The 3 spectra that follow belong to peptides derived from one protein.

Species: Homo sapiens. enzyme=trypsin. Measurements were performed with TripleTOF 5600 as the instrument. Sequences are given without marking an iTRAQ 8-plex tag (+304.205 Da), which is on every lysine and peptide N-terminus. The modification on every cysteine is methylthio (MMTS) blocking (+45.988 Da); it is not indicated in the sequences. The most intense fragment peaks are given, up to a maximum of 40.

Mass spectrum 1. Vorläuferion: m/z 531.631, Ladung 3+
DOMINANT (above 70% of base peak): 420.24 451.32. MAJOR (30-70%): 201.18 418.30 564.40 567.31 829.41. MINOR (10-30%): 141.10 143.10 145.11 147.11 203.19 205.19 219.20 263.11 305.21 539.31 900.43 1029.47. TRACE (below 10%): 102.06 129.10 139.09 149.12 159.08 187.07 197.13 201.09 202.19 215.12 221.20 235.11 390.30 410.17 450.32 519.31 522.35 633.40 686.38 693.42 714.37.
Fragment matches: y1+ 451.32, b1+ 420.24, b2+ 567.31, b4+ 829.41, y2+ 564.40, b6+ 1029.47, cleaved tag 305.21, b5+ 900.43, a2+ 539.31, b3+ 714.37, immonium E 102.06, int(DA-CO) 159.08, int(DA) 187.07, a3+ 686.38, int(FFD) 410.17
Putative peptide: DFFDAEIK (99%)

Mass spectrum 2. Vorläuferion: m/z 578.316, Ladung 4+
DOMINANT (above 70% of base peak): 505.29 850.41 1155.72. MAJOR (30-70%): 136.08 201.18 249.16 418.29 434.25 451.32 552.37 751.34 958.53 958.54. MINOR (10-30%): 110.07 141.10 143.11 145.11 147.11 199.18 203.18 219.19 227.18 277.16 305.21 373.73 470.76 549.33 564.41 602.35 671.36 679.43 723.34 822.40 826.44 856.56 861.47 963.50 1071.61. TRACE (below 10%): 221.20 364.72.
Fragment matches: b2+ 505.29, b5+ 850.41, y6+ 958.53, b4+ 751.34, y1+ 451.32, b1+ 434.25, immonium Y 136.08, y2+ 552.37, b6+ 963.50, y7+ 1071.61, y6-H2O++ 470.76, b3+ 602.35, cleaved tag 305.21, y4++ 373.73, immonium H 110.07, a4+ 723.34, y5+ 861.47, y4-H2O++ 364.72
Putative peptide: EAPCVLIYIPDGHTK (99%)

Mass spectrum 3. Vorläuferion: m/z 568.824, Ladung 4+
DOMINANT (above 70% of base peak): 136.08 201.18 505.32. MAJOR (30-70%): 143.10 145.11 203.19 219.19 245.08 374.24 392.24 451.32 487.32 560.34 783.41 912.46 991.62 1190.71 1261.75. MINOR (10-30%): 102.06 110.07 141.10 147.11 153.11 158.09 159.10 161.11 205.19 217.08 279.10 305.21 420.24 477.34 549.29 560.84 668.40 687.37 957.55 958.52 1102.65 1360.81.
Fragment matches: immonium Y 136.08, b2+ 505.32, b5+ 912.46, y9+ 1261.75, b1+ 392.24, b4+ 783.41, y8+ 1190.71, y6+ 991.62, y7++ 560.34, b2-H2O+ 487.32, y1+ 451.32, int(DE) 245.08, b3+ 668.40, immonium E 102.06, cleaved tag 305.21, y10+ 1360.81, a2+ 477.34, y7-NH3+ 1102.65, int(DE-CO) 217.08
Putative peptide: SLYDEVAAQGEVVRK (99%)

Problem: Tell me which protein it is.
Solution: Bifunctional glutamate/proline--tRNA ligase (EPRS1, P07814).